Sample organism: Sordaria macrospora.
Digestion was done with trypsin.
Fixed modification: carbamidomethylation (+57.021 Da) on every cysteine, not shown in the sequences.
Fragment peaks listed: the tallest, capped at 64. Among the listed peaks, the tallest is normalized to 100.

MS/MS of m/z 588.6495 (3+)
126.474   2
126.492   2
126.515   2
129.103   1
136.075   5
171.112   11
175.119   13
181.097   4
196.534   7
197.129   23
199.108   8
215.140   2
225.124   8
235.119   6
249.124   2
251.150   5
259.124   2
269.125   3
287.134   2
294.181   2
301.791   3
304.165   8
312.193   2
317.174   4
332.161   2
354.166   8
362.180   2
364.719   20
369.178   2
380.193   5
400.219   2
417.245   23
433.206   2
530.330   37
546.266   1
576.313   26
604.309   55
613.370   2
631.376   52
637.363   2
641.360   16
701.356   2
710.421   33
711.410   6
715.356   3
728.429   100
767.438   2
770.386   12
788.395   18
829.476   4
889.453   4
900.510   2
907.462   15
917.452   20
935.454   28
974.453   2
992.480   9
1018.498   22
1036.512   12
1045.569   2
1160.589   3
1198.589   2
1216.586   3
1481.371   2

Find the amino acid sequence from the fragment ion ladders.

Precursor m/z = 588.6495, charge = 3+, neutral mass = 1762.927 Da.

y-ion ladder, read starting at the C-terminus, from H2O plus a proton (19.018):
y1 175.119: +156.101 = R
y2 304.165: +129.046 = E
y3 417.245: +113.080 = L/I
y4 530.330: +113.085 = L/I
y5 631.376: +101.046 = T
y6 728.429: +97.053 = P
y7 829.476: +101.047 = T
Gap between the last y ion and the whole peptide (MH+): 934.46 = a stretch that the mass alone does not identify

Stepping through the b ions from the N-terminus, beginning from a proton (1.007):
b? 225.124: +224.117 = a stretch that the mass alone does not identify
b? 354.166: +129.042 = E
b? 604.309: +250.143 = perhaps H + L/I (order unknown)
b? 701.356: +97.047 = P
b? 788.395: +87.039 = S
b? 935.454: +147.059 = F
b? 1036.512: +101.058 = T

The steps fix [gap 224.117]E[gap 250.143]PSFTPTLLER, where a mass stands for residues that they leave open. L = Leu or Ile.

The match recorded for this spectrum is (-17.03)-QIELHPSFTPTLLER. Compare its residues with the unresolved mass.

224.117 Da is (-17.03)-QI, whose residues add up to 224.116.
250.143 Da is LH, whose residues add up to 250.143.
Total: 1762.925 Da calculated, 1762.927 Da from the precursor.

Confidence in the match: almost certain, 99%
Assignments: internal-TP-28 171.112, y1 175.119, internal-TP-18 181.097, a2 197.129, internal-TP 199.108, internal-TL 215.140, b2 225.124, internal-HP 235.119, internal-FT 249.124, internal-LH 251.150, y2-17 287.134, internal-PTL-18 294.181, y2 304.165, internal-PTL 312.193, internal-PSF 332.161, b3 354.166, internal-ELH-18 362.180, y6^2+ 364.719, internal-ELH 380.193, y3-17 400.219, y3 417.245, internal-PSFT 433.206, y4 530.330, a5 576.313, b5 604.309, y5-18 613.370, y5 631.376, b6 701.356, y6-18 710.421, y6-17 711.410, y6 728.429, b7-18 770.386, b7 788.395, y7 829.476, a8 907.462, b8-18 917.452, b8 935.454, b9-18 1018.498, b9 1036.512, y9-18 1045.569